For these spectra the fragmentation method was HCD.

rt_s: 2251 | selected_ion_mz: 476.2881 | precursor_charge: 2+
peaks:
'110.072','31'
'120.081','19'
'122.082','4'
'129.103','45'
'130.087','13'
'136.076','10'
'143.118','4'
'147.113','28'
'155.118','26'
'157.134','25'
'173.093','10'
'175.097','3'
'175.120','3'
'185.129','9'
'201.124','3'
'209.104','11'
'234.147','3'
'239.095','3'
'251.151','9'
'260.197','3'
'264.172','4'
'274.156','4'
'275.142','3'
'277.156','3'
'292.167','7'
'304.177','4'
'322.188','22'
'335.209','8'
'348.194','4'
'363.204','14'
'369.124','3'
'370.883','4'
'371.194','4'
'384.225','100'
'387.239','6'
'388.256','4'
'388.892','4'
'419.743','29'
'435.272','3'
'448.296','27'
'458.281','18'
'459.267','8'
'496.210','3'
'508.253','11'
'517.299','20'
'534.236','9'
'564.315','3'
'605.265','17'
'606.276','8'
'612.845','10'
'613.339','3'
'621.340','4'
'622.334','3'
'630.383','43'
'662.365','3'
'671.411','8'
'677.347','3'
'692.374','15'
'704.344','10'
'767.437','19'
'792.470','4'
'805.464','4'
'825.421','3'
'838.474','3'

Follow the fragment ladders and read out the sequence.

The precursor, m/z 476.2881 with charge state 2+, has neutral mass 950.562 Da.

y ladder, read from the C-terminal end, beginning with water plus a proton (19.018):
y1 147.113: +128.095 = K
y2 260.197: +113.084 = L/I
y3 388.256: +128.059 = Q
y4 517.299: +129.043 = E
y5 630.383: +113.084 = L/I
y6 767.437: +137.054 = H
y7 838.474: +71.037 = A
From the final y ion to the whole peptide (MH+): 113.09 = L/I

b series, N-terminal residue first, counted from a proton (1.007):
b2 185.129: +184.122 = tentatively A + L/I, order unknown
b3 322.188: +137.059 = H
b4 435.272: +113.084 = L/I
b5 564.315: +129.043 = E
b6 692.374: +128.059 = Q
b7 805.464: +113.090 = L/I
MH+ less water exceeds the last b ion by 128.09, corresponding to K

The matched sequence, LAHLEQLK, has a theoretical mass of 950.555 Da. The steps do not tell L from I, so the letters chosen there are not shown by the ladders.

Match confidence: 99%
Fragment assignments: imm(H) 110.072, y1-H2O 129.103, y1-NH3 130.087, y1 147.113, a2 157.134, b2 185.129, int(AH) 209.104, int(HL) 251.151, y2 260.197, b3-H2O 304.177, b3 322.188, int(LEQ) 371.194, y6^2 384.225, y3 388.256, y7^2 419.743, b4 435.272, int(HLEQ) 508.253, y4 517.299, b5 564.315, y5 630.383, b6 692.374, y6 767.437, b7 805.464, y7 838.474